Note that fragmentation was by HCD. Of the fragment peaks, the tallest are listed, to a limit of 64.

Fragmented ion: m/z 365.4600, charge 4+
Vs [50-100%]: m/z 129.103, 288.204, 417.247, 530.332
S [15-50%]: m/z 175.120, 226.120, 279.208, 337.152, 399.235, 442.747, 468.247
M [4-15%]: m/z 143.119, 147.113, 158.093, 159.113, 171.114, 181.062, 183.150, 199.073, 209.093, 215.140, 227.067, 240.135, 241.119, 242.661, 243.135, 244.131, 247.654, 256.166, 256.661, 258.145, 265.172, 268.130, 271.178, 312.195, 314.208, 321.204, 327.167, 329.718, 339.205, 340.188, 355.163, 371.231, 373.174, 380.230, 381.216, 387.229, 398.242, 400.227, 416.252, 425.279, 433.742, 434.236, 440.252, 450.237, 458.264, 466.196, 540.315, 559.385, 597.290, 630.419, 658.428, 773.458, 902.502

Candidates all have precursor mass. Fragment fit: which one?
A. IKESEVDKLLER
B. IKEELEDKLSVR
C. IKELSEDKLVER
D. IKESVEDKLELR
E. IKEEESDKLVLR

Answer D: IKESVEDKLELR. b and y ion matches: 9 for A, 2 for B, 3 for C, 11 for D and 3 for E.

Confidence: 99%
Marked peaks: 175.120 is y1 | 288.204 is y2 | 417.247 is y3 | 530.332 is y4 | 658.428 is y5 | 329.718 is y5(2+) | 773.458 is y6 | 387.229 is y6(2+) | 902.502 is y7 | 371.231 is b3 | 458.264 is b4 | 158.093 is y1-NH3 | 271.178 is y2-NH3 | 399.235 is y3-H2O | 256.661 is y4-H2O(2+) | 321.204 is y5-NH3(2+) | 442.747 is y7-H2O(2+) | 440.252 is b4-H2O | 215.140 is int LE-CO | 240.135 is int KE-H2O | 243.135 is int LE | 244.131 is int DK | 258.145 is int KE | 355.163 is int EDK-H2O | 373.174 is int EDK